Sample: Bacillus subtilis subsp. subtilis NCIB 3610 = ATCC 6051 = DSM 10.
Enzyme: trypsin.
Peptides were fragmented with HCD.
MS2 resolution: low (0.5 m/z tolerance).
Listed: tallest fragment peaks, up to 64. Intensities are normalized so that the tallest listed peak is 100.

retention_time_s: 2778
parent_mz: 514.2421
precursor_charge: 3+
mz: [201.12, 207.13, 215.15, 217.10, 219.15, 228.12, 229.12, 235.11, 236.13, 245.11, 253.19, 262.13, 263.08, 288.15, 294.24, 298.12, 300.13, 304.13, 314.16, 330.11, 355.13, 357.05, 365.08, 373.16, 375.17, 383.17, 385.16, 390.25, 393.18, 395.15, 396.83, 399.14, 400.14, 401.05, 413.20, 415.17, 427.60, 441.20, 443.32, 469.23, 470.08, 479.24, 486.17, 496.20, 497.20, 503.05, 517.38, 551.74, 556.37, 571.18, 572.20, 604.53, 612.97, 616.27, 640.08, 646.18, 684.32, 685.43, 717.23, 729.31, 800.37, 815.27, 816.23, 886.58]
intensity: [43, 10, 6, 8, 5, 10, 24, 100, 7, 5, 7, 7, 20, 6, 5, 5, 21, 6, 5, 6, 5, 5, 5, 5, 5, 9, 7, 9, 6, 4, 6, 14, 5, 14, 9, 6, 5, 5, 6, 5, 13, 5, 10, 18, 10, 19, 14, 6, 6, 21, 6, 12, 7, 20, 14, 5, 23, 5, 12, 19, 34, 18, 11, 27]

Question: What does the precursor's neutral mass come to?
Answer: 1539.704 Da = 3 × (m/z − 1.00728).

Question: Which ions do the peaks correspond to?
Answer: 262.13 is y2 +DK | 399.14 is y3 +H | 470.08 is y4 +A | 571.18 is y5 +T | 684.32 is y6 +I | 815.27 is y7 +M | 886.58 is y8 +A | 517.38 is y9^2+ +F | 604.53 is y11^2+ +SS | 263.08 is b2 +DF | 486.17 is b9^2+ | 235.11 is a2 | 640.08 is y12^2+ or b12^2+ | 400.14 is y3 M+1 | 572.20 is y5 M+1 | 685.43 is y6 M+1 | 816.23 is y7 M+1

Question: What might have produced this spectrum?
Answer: DFASSFAMITAHDK, probability 99%

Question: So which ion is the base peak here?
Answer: m/z 235.11 corresponds to a2, i.e. the first 2 residues (DF), charge 1+, minus CO.

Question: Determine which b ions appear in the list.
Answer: b2 and b9.

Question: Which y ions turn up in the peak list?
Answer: y2, y3, y4, y5, y6, y7, y8, y9 and y11.

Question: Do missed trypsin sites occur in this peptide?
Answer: None.